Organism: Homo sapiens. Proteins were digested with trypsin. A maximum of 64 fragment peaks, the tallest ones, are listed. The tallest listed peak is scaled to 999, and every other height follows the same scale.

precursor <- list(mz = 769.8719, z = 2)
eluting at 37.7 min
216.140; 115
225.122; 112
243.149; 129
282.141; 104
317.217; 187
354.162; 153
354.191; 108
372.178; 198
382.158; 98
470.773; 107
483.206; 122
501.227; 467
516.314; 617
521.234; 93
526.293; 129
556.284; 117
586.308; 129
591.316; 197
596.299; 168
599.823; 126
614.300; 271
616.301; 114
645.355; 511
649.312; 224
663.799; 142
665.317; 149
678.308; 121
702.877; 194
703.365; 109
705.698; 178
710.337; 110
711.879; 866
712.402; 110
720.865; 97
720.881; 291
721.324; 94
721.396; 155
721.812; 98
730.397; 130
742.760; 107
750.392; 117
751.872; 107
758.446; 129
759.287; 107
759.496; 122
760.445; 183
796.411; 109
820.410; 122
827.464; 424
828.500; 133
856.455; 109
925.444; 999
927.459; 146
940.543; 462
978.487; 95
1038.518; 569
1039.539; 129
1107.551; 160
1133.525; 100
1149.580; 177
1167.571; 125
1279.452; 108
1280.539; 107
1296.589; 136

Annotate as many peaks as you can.
225.122 b2-H2O+; 317.217 y3+; 354.162 b3-H2O+; 372.178 b3+; 470.773 y9-H3PO4++; 483.206 b4-H2O+; 501.227 b4+; 516.314 y5+; 586.308 a5+; 596.299 b5-H2O+; 599.823 y11-H3PO4++; 614.300 b5+; 645.355 y6+; 720.881 prec-H3PO4++; 758.446 y7+; 796.411 b7-H3PO4+; 827.464 y8-H3PO4+; 925.444 y8+; 940.543 y9-H3PO4+; 1038.518 y9+; 1167.571 y10+; 1296.589 y11+

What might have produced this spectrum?
ELEELS(+79.97)LEAQGIK (confidence 0.99)

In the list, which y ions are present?
y3, y5, y6, y7, y8, y9, y10 and y11.

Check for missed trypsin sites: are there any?
Count: 0.